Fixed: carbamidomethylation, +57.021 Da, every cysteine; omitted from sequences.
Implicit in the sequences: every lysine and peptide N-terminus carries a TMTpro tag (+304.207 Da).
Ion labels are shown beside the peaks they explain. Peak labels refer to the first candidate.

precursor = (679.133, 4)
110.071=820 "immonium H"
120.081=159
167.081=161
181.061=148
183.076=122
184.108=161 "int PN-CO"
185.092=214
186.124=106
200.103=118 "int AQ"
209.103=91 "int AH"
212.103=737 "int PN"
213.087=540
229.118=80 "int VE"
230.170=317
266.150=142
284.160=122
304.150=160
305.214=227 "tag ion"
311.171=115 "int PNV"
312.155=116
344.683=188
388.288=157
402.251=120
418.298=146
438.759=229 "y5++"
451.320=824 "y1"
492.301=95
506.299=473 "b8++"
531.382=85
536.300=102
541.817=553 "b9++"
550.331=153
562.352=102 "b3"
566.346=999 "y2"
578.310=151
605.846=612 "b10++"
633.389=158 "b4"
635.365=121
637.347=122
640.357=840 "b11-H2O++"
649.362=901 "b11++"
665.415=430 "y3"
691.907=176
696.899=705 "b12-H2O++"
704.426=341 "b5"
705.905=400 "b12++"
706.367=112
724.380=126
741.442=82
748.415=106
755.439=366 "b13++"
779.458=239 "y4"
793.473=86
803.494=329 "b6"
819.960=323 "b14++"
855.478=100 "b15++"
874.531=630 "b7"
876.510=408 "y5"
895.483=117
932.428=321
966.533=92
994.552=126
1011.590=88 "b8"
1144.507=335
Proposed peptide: GSLAAVAHAQSLVEAQPNVDK
Conf.: 0.99
Calculated mass: 2712.5056 Da | Intensity explained: 70% | Cleavages seen: 18 of 20 | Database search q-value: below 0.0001 | Protein: 2-oxoglutarate dehydrogenase complex component E1 (OGDH, Q02218) | Protein positions: 102-122 | Protein's organism: Homo sapiens | Observed mass: 2712.503 Da | Stretches of unproven order: G1-L3

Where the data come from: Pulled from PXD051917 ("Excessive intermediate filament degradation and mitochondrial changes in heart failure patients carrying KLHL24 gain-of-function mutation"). The sample originates from Homo sapiens. Digestion: trypsin. The spectra come from Orbitrap Exploris 480, and fragmentation was by HCD.